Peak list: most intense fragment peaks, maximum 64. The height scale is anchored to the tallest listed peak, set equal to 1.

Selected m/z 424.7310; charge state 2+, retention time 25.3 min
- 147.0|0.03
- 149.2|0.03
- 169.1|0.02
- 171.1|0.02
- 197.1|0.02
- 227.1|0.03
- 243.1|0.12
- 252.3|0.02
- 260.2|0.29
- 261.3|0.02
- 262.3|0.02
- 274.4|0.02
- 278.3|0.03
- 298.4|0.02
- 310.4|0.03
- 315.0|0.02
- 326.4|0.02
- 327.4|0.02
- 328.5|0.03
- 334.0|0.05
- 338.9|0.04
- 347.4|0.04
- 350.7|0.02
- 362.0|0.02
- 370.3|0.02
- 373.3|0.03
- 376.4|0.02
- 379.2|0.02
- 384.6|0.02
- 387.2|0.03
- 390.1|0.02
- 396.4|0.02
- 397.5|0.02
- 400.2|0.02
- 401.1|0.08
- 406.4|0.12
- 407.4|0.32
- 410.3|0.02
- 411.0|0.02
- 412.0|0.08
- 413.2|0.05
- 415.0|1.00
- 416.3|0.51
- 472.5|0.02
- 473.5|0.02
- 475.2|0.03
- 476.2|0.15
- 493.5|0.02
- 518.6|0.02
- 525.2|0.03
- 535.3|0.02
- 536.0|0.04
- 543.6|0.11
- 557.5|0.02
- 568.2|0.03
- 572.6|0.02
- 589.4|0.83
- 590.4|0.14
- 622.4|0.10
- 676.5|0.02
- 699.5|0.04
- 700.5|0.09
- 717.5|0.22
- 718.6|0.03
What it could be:
- MQIESLK (more likely than not)
- MQLESIK (less likely)
Ions assigned (best match):
  147.0 y1
  347.4 y3
  476.2 y4
  589.4 y5
  717.5 y6
  373.3 b3
  699.5 y6-H2O
  700.5 y6-NH3
  243.1 b2-NH3
  260.2 b2 or y2
  590.4 y5 13C
  718.6 y6 13C

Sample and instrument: Material from Verticillium longisporum was analysed. Sample details: strain: Vl43; material: culture supernatant (exoproteome); medium: simulated xylem medium; time: 4 days in test medium after 4 days pre-culture. For digestion, trypsin was used. Run on LTQ Orbitrap Velos, fragmented with CID. Expect fragment mass errors of up to 0.5 m/z.